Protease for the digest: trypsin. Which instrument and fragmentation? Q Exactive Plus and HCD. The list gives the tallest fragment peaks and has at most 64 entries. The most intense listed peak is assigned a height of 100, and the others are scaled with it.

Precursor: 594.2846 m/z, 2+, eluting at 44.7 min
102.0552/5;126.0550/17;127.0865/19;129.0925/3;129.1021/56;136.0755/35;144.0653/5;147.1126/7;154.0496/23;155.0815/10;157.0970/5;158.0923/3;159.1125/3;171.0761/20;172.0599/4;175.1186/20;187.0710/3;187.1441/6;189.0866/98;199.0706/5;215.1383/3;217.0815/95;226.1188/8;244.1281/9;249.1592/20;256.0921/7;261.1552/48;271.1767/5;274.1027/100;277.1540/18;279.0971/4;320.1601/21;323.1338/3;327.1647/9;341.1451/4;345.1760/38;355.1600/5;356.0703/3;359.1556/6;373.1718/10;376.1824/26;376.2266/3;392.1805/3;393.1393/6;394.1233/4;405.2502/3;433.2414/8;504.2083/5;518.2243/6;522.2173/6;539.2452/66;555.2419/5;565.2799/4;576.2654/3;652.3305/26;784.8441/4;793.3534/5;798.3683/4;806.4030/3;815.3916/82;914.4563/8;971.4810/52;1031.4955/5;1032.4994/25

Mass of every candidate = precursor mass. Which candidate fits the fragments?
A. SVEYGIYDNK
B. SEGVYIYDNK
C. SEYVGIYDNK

Choice B (SEGVYIYDNK). Looking at matched b and y ions, we get 5 for A, 11 for B and 7 for C.

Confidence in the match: confident
Matched peaks: 102.06 Imm-E | 129.10 y1-H2O | 136.08 Imm-Y | 147.11 y1 | 157.10 internal GV | 187.07 internal EG | 189.09 a2 | 199.07 b2-H2O | 217.08 b2 | 244.13 y2-NH3 | 249.16 internal YI-CO | 256.09 b3-H2O | 261.16 y2 | 274.10 b3 | 277.15 internal YI | 279.10 internal YD | 320.16 internal GVY | 345.18 a4 | 355.16 b4-H2O | 359.16 y3-NH3 | 373.17 b4 | 376.18 y3 | 392.18 internal IYD | 393.14 internal YDN | 433.24 internal GVYI | 518.22 b5-H2O | 522.22 y4-NH3 | 539.25 y4 | 555.24 internal YIYD | 652.33 y5 | 798.37 y6-NH3 | 815.39 y6 | 914.46 y7 | 971.48 y8